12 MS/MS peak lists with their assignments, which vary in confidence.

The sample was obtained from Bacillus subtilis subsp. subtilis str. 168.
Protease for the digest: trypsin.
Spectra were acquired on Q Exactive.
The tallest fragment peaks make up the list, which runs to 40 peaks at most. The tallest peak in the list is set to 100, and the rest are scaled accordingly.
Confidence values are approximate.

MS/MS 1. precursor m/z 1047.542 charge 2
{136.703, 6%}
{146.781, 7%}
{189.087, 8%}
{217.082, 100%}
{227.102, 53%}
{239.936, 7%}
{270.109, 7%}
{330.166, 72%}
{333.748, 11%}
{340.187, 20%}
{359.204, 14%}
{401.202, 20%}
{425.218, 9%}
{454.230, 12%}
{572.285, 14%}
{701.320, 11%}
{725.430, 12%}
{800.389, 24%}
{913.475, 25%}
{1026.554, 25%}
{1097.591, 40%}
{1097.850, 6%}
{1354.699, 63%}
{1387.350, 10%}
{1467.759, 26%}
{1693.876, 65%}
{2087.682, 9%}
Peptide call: SELAPEINE(+14.02)ALIVEFYSR
Posterior probability: 90%
Matched peaks: 189.087 = a2; 217.082 = b2; 227.102 = int(PE); 330.166 = b3; 340.187 = int(PEI); 401.202 = b4; 425.218 = y3; 454.230 = int(PEIN); 572.285 = y4; 701.320 = y5; 800.389 = y6; 913.475 = y7; 1026.554 = y8; 1097.591 = y9; 1354.699 = y11; 1467.759 = y12; 1693.876 = y14

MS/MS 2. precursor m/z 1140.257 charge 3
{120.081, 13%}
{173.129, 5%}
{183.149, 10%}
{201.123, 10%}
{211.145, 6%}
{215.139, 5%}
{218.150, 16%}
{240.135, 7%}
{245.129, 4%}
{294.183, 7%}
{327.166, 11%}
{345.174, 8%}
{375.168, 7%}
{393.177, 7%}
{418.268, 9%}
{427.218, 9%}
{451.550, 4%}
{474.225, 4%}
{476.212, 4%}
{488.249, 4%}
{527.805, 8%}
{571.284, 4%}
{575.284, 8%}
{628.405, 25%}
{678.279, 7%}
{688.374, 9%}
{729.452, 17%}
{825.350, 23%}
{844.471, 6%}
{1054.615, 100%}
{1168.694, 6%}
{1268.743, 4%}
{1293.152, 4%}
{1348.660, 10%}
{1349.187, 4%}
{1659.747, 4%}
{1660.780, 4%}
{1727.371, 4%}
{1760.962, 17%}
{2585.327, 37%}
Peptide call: unidentified

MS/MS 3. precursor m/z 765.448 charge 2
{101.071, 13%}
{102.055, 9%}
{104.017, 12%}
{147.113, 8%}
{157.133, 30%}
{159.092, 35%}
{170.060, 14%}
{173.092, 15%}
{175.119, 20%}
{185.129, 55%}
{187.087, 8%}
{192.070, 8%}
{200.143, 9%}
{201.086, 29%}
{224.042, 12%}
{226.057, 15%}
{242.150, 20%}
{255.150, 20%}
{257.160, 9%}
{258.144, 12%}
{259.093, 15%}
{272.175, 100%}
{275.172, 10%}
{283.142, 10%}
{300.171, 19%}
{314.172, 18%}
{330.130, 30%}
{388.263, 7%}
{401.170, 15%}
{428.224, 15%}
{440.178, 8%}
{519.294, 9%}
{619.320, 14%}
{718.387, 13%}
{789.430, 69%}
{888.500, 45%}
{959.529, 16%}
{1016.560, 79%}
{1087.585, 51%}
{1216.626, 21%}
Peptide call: KRINQLANAMLQK as its M+2 isotope
Posterior probability: 99%
Matched peaks: 101.071 = imm. Q; 147.113 = y1; 257.160 = y2-H2O; 258.144 = y2-NH3; 275.172 = y2; 388.263 = y3; 519.294 = y4; 888.500 = y8; 1016.560 = y9

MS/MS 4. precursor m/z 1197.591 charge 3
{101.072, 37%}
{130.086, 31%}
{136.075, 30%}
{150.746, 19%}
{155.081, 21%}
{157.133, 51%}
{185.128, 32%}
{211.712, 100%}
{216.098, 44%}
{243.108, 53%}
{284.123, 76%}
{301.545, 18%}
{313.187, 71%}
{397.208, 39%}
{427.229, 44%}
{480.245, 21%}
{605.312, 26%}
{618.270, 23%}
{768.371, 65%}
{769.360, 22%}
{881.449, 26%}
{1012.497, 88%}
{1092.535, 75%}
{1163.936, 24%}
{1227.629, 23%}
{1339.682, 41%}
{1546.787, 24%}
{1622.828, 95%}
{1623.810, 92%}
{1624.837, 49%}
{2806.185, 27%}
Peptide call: AIQNPYTAYQQNSVNTATPGELTLMLYNGC[+71.0371]LK as its M+3 isotope
Posterior probability: 85%
Matched peaks: 101.072 = imm. Q; 130.086 = y1-NH3; 136.075 = imm. Y; 155.081 = int(PG); 157.133 = a2; 185.128 = b2; 216.098 = int(NT); 243.108 = int(QN); 284.123 = int(PGE); 313.187 = b3; 397.208 = int(PGEL); 427.229 = b4; 605.312 = y5; 768.371 = y6; 881.449 = y7; 1012.497 = y8; 1092.535 = y29+++; 1622.828 = y14

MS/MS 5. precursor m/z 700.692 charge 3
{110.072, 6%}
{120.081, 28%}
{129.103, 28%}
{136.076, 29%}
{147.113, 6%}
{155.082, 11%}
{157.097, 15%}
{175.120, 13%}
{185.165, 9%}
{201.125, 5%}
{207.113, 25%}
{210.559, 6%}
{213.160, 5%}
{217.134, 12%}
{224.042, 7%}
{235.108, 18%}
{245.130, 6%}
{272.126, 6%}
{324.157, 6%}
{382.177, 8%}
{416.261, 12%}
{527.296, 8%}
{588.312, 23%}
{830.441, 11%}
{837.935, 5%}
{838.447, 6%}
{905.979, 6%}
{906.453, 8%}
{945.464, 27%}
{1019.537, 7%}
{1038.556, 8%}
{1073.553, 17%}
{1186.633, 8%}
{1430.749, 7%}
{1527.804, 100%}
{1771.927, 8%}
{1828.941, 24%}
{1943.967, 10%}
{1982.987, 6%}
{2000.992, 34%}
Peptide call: VGDGPFPTE(+14.02)LKDEIGDQIR
Posterior probability: 85%
Matched peaks: 120.081 = imm. F; 129.103 = a2; 155.082 = int(GP); 157.097 = b2; 175.120 = y1; 217.134 = int(PF-CO); 245.130 = int(PF); 272.126 = b3; 416.261 = y3; 588.312 = y5; 830.441 = y7; 837.935 = y14++; 905.979 = y16-H2O++; 906.453 = y16-NH3++; 945.464 = y8; 1073.553 = y9; 1186.633 = y10; 1430.749 = y12; 1527.804 = y13; 1771.927 = y15; 1828.941 = y16; 1943.967 = y17; 1982.987 = y18-H2O; 2000.992 = y18

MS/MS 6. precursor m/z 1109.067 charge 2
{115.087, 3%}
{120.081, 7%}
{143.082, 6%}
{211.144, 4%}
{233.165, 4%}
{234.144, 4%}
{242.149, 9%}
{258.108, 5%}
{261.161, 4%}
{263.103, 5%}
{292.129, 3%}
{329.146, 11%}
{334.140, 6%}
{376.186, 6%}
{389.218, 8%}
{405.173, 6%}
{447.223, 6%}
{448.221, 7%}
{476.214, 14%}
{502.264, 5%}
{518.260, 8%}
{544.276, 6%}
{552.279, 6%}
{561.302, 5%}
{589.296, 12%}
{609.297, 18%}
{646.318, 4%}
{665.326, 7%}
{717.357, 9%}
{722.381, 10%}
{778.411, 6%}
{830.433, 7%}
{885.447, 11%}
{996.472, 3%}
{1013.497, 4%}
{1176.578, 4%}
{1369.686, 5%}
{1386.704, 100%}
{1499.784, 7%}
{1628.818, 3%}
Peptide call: AAADFLQIPLYQYLGGFNSK as its M+1 isotope
Posterior probability: 85%
Matched peaks: 115.087 = a2; 120.081 = imm. F; 143.082 = b2; 211.144 = int(IP); 233.165 = int(FL-CO); 234.144 = y2; 242.149 = int(LQ); 258.108 = int(AAD); 261.161 = int(FL); 263.103 = int(DF); 292.129 = int(YQ); 329.146 = b4; 334.140 = int(ADF); 376.186 = int(DFL); 389.218 = int(FLQ); 447.223 = int(ADFL); 448.221 = a5; 476.214 = b5; 502.264 = int(PLYQ); 552.279 = y5; 561.302 = a6; 589.296 = b6; 609.297 = y6; 665.326 = int(PLYQY); 717.357 = b7; 722.381 = y7; 778.411 = int(PLYQYL); 830.433 = b8; 885.447 = y8; 996.472 = y9-NH3; 1013.497 = y9; 1176.578 = y10; 1369.686 = y12-NH3; 1386.704 = y12; 1499.784 = y13

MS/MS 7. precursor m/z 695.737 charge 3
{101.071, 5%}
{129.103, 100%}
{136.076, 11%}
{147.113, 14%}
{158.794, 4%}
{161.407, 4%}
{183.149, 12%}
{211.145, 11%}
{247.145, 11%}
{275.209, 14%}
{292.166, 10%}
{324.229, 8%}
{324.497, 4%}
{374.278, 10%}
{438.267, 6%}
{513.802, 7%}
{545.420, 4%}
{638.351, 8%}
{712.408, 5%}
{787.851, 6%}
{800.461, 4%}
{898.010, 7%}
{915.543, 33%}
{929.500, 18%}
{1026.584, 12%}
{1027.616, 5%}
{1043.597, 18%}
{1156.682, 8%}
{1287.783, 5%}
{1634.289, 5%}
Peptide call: not identified

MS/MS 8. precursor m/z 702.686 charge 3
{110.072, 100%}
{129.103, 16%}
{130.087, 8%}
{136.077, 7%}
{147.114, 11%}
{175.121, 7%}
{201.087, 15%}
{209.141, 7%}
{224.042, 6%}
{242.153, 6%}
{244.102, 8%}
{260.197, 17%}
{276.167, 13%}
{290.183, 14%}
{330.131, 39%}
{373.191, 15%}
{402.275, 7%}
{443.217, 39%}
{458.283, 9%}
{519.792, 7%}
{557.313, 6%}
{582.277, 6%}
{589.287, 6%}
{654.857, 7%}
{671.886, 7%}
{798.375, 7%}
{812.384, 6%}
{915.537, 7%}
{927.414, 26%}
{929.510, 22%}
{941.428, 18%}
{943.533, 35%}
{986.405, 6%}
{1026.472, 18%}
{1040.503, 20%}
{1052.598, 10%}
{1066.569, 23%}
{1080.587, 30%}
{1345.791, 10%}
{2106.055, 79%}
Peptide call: ERGITISTAHVE(+14.02)YETETR
Posterior probability: 30%
Matched peaks: 110.072 = imm. H; 136.077 = imm. Y; 175.121 = y1; 276.167 = y2; 557.313 = b5; 589.287 = y9++; 654.857 = b12++; 798.375 = y6; 929.510 = b9; 941.428 = y7; 1040.503 = y8; 1066.569 = b10

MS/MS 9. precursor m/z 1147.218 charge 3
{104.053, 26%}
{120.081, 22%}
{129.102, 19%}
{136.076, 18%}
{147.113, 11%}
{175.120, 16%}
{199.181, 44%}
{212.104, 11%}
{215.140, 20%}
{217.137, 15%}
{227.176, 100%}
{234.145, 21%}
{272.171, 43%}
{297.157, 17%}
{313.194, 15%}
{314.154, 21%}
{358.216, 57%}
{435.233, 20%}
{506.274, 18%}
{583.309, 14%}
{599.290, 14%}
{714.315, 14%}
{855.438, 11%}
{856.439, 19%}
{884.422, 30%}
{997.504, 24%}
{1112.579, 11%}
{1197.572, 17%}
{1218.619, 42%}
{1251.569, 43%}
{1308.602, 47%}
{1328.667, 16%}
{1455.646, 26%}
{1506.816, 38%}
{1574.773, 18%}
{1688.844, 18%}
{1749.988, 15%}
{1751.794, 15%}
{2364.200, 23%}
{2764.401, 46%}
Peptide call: ARQENDAVIMSIFVNPAQFGPNE(+14.02)DFEAYPR
Posterior probability: 15%
Close rivals: ARQENDAVIMSIFVNPAQFGPNEDFE(+14.02)AYPR (prob. 15%); ARQENDAVIMSIFVNPAQFGPNED(+14.02)FEAYPR (prob. 10%)
These differ only in where the modification sits.
Matched peaks for the leading candidate: 104.053 = imm. M; 120.081 = imm. F; 136.076 = imm. Y; 175.120 = y1; 212.104 = int(NP); 272.171 = y2; 297.157 = int(PAQ); 435.233 = y3; 506.274 = y4; 599.290 = b5; 714.315 = b6; 884.422 = b8; 997.504 = b9; 1197.572 = b11-H2O; 1251.569 = y10; 1308.602 = y11; 1328.667 = b12; 1455.646 = y12; 1574.773 = b14; 1688.844 = b15; 1751.794 = y15

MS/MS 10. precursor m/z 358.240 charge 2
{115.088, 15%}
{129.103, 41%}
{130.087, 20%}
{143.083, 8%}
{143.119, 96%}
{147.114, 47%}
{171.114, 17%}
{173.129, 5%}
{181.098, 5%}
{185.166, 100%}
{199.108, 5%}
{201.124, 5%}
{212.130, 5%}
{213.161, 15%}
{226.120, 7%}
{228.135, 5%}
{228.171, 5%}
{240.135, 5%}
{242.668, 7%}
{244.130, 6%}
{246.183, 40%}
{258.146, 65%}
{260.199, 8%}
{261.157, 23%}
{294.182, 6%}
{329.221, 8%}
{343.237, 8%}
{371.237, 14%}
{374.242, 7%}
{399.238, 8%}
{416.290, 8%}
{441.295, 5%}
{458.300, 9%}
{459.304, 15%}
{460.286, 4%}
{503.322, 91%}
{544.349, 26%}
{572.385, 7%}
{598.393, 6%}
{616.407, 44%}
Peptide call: VLSGLVK
Posterior probability: 90%
Matched peaks: 129.103 = y1-H2O; 130.087 = y1-NH3; 143.119 = int(GL-CO); 147.114 = y1; 171.114 = int(GL); 173.129 = int(LS-CO); 185.166 = a2; 201.124 = int(LS); 213.161 = b2; 228.171 = y2-H2O; 240.135 = int(LSG-H2O); 246.183 = y2; 258.146 = int(LSG); 416.290 = y4; 503.322 = y5; 598.393 = y6-H2O; 616.407 = y6

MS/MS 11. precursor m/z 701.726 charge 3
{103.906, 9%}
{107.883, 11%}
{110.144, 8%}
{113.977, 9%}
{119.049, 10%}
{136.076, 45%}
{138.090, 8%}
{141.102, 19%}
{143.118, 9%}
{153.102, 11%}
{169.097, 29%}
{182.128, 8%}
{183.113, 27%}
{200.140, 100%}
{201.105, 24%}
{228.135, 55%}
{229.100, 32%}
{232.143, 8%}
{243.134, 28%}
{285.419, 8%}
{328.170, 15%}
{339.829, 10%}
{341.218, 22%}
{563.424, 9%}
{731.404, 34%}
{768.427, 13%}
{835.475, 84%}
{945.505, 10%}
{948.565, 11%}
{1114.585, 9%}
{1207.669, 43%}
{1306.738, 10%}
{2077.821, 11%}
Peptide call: NLIEVPMVGTTIPHE(+14.02)IIGR
Posterior probability: 35%
Matched peaks: 200.140 = a2; 201.105 = int(PM-CO); 228.135 = b2; 229.100 = int(PM); 232.143 = y2; 243.134 = int(IE); 328.170 = int(VPM); 341.218 = b3; 835.475 = y7; 948.565 = y8; 1207.669 = y11; 1306.738 = y12

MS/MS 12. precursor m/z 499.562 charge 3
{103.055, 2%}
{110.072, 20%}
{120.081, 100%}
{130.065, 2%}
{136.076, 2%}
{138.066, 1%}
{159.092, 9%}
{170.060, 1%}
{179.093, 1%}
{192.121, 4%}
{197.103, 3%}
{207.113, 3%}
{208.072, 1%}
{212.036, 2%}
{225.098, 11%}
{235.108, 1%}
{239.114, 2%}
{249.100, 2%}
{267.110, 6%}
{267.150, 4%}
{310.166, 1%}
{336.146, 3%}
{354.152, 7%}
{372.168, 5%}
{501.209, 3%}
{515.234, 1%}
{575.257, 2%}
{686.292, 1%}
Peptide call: no peptide assigned